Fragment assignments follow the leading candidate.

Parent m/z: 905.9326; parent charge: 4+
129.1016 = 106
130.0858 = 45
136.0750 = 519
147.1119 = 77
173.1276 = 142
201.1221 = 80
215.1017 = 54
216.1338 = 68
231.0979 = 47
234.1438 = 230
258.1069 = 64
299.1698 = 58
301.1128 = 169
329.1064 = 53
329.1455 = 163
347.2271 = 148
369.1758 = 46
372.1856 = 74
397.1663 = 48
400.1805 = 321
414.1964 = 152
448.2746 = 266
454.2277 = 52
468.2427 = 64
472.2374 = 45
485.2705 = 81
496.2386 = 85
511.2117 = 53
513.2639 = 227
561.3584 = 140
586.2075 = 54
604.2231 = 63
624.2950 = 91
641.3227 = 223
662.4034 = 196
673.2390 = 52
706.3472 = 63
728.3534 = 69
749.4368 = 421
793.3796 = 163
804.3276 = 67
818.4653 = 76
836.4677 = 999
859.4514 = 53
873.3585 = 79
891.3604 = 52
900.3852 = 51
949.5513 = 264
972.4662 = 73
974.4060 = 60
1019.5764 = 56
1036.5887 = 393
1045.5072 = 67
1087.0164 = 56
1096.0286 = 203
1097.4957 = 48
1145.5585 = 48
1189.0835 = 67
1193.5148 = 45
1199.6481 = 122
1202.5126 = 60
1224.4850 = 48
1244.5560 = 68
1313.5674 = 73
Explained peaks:
ion	m/z
y(1) +K	147.1119
y(2) +S	234.1438
y(3) +L	347.2271
y(4) +T	448.2746
y(5) +L	561.3584
y(6) +T	662.4034
y(7) +S	749.4368
y(8) +S	836.4677
y(9) +L	949.5513
y(10) +S	1036.5887
y(11) +Y	1199.6481
y(19)++	1045.5072
y(20)++ +T	1096.0286
y(21)++ +V	1145.5585
y(22)++ +S	1189.0835
b(2) +VD	215.1017
b(3) +N	329.1455
b(4) +A	400.1805
b(5) +L	513.2639
b(6) +Q	641.3227
b(7) +S	728.3534
y(1)-H2O	129.1016
y(1)-NH3	130.0858
y(2)-H2O	216.1338
y(8)-H2O	818.4653
y(18)-NH3++	972.4662
y(20)-H2O++	1087.0164
b(5)-NH3	496.2386
b(6)-NH3	624.2950
b(23)-NH3++	1202.5126
a(4)	372.1856
a(5)	485.2705
int(VT-CO)	173.1276
int(VT)	201.1221
int(TE)	231.0979
int(QE)	258.1069
int(NAL)	299.1698
int(DNA)	301.1128
int(DNAL)	414.1964
Y immonium	136.0750
Peptide: VDNALQSGNSQESVTEQDSKDSTYSLSSTLTLSK at M+1
Probability: 85%
Lower-ranked matches: anything else - 15%
Modified residues: none
Formula: C148H243N41O64
Calculated mass: 3618.7021 Da
Explained intensity: 82%
Backbone bonds with an ion: 21 of 33
Order not fixed by the main ion series: V1-D2, G8-E12, E16-T23

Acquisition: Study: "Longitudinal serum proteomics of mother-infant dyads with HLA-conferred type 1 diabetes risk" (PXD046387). Derived from Homo sapiens. Protease: trypsin. Tandem mass spectra were obtained on Q Exactive HF by means of HCD fragmentation.